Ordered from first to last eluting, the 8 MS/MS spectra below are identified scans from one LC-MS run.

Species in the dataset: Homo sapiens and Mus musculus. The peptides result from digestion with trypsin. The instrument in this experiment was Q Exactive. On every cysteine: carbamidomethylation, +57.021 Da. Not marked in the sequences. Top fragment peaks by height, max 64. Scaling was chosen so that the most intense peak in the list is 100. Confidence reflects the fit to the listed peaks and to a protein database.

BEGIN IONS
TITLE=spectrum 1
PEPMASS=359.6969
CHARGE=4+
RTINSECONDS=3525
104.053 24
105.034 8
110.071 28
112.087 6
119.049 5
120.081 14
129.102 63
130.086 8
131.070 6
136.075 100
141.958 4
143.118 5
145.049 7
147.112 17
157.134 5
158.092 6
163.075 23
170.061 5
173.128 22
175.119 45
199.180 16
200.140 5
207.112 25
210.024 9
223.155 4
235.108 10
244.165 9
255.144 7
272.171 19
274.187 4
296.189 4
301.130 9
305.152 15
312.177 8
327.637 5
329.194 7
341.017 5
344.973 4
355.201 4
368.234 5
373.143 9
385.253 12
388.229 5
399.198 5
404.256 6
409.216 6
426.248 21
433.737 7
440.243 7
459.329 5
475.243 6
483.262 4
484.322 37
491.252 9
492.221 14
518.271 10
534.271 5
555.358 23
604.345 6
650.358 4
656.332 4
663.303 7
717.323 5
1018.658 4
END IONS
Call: KALIVGHCMPGPR
Confidence: 99%
Not ruled out: none
Share of listed intensity explained: 24% | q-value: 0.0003 | Organism: Homo sapiens
Peak annotations:
y1 175.119
immonium H 110.071
immonium M 104.053
y4 426.248
y2 272.171
y3 329.194
b8++ 440.243
y2-NH3 255.144
y1-NH3 158.092
y4-NH3 409.216
immonium R-NH3 112.087
b2 200.140
y6 717.323
p-H2O++++ 355.201

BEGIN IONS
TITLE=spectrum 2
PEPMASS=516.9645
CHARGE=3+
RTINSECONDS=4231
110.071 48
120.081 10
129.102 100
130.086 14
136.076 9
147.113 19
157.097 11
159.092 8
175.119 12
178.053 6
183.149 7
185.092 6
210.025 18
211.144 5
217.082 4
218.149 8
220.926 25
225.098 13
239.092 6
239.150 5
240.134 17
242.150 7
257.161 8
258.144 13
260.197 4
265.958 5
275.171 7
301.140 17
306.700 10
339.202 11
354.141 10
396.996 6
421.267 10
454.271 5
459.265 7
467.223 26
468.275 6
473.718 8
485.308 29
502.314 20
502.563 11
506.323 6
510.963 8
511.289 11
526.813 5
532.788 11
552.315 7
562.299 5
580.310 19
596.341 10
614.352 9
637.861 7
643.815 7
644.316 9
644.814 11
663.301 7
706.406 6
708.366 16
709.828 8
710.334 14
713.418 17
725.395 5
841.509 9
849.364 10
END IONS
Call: HSELLQKVEPLQK
Confidence: 99%
Not ruled out: none
Share of listed intensity explained: 61% | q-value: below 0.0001 | Organism: Homo sapiens
Peak annotations:
y1-H2O 129.102
immonium H 110.071
y4 485.308
b4 467.223
y1 147.113
b5 580.310
y6 713.418
b6 708.366
y1-NH3 130.086
y2-NH3 258.144
b2 225.098
b9++ 532.788
internal PLQ 339.202
p-NH3+++ 511.289
y5-H2O 596.341
y7++ 421.267
b3 354.141
y7 841.509
y5 614.352
y2-H2O 257.161
p-H2O+++ 510.963
a5 552.315
b11++ 637.861
internal LQ 242.150
internal PL-CO 183.149
b8-H2O++ 459.265
y2 275.171
y12++ 706.406
b8++ 468.275
b5-H2O 562.299
internal PL 211.144
internal SE 217.082

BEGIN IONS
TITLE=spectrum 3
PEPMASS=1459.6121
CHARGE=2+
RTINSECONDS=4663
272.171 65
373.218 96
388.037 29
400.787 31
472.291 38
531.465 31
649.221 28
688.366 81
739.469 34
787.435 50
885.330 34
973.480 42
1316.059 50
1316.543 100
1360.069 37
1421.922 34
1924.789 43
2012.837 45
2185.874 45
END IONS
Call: VTSPSSSSSSSSSDSESDDEADVSEVTPR
Confidence: 90%
Not ruled out: none
Share of listed intensity explained: 56% | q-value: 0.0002 | Organism: Homo sapiens
Peak annotations:
y3 373.218
y6 688.366
y2 272.171
y7 787.435
y26++ 1316.059
y21 2185.874
y18 1924.789
y9 973.480
y4 472.291

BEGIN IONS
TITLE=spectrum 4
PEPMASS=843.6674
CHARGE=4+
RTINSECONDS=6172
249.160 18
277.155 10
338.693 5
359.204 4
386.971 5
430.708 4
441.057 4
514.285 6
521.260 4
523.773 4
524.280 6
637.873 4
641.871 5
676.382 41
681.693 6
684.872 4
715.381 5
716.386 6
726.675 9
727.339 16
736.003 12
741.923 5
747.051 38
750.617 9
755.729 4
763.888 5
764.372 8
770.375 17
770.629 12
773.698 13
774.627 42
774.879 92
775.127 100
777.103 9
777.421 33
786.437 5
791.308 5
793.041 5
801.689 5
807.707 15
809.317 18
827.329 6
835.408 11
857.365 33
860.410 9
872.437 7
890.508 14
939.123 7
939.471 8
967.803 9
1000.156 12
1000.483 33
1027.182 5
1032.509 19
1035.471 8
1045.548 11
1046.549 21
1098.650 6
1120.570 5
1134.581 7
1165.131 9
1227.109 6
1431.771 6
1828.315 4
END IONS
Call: LYPPSAEYPDLRKHNNCMASHLTPAVYAR
Confidence: 90%
Not ruled out: none
Share of listed intensity explained: 55% | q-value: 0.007
Peak annotations:
y27++++ M+2 775.127
y27++++ M+1 774.879
y27++++ 774.627
y6 676.382
y19+++ 747.051
b9-H2O 1000.483
y7 777.421
y27+++ 1032.509
a2 249.160
y8 890.508
y26+++ 1000.156
b2 277.155
y25+++ 967.803
b16-H2O++ 939.471
y9++ 514.285
y6++ 338.693

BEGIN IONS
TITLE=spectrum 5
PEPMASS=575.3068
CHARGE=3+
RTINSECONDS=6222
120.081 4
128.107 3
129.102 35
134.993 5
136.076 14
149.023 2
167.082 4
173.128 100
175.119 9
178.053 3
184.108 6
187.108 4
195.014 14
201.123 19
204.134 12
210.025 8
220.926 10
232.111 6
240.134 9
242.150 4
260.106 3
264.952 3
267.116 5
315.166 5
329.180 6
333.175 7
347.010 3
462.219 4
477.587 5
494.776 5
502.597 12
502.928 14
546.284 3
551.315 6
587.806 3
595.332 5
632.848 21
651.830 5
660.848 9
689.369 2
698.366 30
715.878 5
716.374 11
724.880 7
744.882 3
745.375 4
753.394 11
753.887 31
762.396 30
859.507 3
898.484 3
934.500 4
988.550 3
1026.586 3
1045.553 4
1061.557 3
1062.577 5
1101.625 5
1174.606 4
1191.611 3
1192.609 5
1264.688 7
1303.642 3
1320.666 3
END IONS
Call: SLQMYLERLKEEKG
Confidence: 99%
Not ruled out: none
Share of listed intensity explained: 57% | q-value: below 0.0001 | Organism: Homo sapiens
Peak annotations:
a2 173.128
y12-NH3++ 753.887
y11++ 698.366
y12++ 762.396
y10++ 632.848
b2 201.123
immonium Y 136.076
y2 204.134
y12-H2O++ 753.394
y10 1264.688
y3 333.175
y9++ 551.315
b3 329.180
internal QM-CO 232.111
y9 1101.625
y8++ 494.776
y3-H2O 315.166
y2-NH3 187.108
y4 462.219
internal LQ 242.150
internal QM 260.106

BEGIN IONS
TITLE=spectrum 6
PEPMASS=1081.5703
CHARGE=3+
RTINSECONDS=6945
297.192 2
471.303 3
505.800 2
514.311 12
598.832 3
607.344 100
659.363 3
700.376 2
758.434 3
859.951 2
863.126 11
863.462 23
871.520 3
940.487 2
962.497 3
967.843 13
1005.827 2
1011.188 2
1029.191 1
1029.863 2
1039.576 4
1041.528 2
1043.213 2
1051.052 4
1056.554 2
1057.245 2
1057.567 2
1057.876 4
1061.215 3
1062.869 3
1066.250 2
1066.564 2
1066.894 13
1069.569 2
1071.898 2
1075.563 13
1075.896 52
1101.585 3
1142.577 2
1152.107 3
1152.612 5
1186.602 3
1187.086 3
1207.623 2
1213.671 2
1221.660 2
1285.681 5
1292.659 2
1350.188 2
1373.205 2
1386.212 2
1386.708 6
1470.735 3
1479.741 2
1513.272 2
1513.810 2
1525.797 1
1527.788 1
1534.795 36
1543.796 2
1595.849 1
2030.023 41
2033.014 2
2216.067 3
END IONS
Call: VLENAEGARTTPSVVAFTADGERLVGMPAKR
Confidence: 90%
Not ruled out: none
Share of listed intensity explained: 74% | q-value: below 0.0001
Peak annotations:
y11++ 607.344
p-NH3+++ 1075.896
b20 2030.023
b30++ 1534.795
p-H2O+++ 1075.563
y9++ 514.311
b27++ 1386.708
y22++ M+1 1152.612
y25-NH3++ 1285.681
y20++ 1051.052
b22 2216.067
y4 471.303
y11-NH3++ 598.832
y22++ 1152.107
y8 871.520
y6 659.363
y21++ 1101.585
b23++ 1186.602
b29++ 1470.735
y7 758.434
y26-NH3++ 1350.188
y23-NH3++ 1221.660
y13++ 700.376
b11 1142.577
b25++ 1292.659
b10 1041.528
y9-NH3++ 505.800
y16++ 859.951
internal PAK 297.192
b9 940.487
y11 1213.671
b30-H2O++ 1525.797
b16 1595.849

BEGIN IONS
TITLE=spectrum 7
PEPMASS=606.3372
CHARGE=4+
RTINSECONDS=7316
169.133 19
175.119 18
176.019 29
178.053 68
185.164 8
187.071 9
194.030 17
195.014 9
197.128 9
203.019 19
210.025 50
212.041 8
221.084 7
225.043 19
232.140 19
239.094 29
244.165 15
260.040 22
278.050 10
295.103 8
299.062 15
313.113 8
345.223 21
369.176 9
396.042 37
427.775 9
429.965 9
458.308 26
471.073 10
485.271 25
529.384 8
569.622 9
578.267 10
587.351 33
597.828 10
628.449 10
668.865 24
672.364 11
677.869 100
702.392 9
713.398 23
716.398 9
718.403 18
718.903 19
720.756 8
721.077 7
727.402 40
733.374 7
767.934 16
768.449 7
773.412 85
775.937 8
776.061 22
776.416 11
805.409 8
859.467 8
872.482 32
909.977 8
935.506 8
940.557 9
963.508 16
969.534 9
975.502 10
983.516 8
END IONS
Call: EGDIVKRTGAIVDVPVGEELLGR
Confidence: 99%
Not ruled out: none
Share of listed intensity explained: 44% | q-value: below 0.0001 | Organism: Homo sapiens
Peak annotations:
b13++ 677.869
y7 773.412
b14++ 727.402
y5 587.351
y8 872.482
y4 458.308
y9++ 485.271
b13-H2O++ 668.865
y3 345.223
b14-H2O++ M+1 718.903
y2 232.140
internal VP-CO 169.133
y1 175.119
b14-H2O++ 718.403
y6 716.398
internal VP 197.128
b2 187.071
y9 969.534
b18-NH3++ 909.977

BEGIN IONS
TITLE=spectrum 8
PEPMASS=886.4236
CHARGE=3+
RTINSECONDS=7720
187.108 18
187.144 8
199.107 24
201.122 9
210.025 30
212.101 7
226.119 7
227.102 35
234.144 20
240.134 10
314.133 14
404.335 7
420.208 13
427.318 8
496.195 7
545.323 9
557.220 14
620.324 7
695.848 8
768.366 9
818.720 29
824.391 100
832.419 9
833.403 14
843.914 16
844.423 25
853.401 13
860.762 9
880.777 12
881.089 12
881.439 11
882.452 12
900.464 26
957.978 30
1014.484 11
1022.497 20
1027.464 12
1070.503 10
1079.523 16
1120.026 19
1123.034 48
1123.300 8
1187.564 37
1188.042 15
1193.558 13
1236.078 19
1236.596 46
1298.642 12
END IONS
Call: VSPESNEDISTTVVYRMESLGEKS
Confidence: 99%
Not ruled out: none
Share of listed intensity explained: 53% | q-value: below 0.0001 | Organism: Homo sapiens
Peak annotations:
y22+++ 824.391
y20++ 1123.034
y21++ 1187.564
y17++ 957.978
y16++ 900.464
y15++ M+1 844.423
y2 234.144
y18++ 1022.497
y22++ 1236.078
b2 187.108
y15++ 843.914
y19++ 1079.523
internal PESNE 557.220
internal SPE 314.133
y4 420.208
y23+++ 853.401
y11 1298.642
y19-H2O++ 1070.503
y6 620.324